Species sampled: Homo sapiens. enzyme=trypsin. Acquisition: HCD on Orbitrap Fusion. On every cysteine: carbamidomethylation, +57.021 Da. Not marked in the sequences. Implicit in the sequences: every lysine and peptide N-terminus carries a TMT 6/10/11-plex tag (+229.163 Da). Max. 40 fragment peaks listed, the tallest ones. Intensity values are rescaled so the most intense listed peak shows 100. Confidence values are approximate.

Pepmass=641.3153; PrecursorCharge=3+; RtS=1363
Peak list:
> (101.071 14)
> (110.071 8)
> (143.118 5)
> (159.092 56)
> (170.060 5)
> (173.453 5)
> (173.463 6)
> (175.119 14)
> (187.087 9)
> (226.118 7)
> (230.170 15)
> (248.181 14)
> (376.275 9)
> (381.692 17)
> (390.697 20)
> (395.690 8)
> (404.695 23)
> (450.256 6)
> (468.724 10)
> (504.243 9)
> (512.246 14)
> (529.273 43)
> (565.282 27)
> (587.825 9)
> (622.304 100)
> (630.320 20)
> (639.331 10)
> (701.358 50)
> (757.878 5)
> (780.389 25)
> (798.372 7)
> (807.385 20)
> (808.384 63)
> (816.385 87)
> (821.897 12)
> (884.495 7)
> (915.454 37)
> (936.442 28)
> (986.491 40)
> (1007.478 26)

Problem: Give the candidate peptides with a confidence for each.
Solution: GYDGWQAVDATPQER
Conf.: near certain

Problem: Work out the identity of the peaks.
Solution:
  101.07 imm. Q
  159.09 imm. W
  175.12 y1
  226.12 int PQ
  230.17 whole tag
  450.26 b2
  512.25 y4-NH3
  529.27 y4
  565.28 b3
  622.30 b4
  630.32 y5
  701.36 y6
  780.39 a5
  798.37 y7-H2O
  808.38 b5
  816.39 y7
  915.45 y8
  936.44 b6
  986.49 y9
  1007.48 b7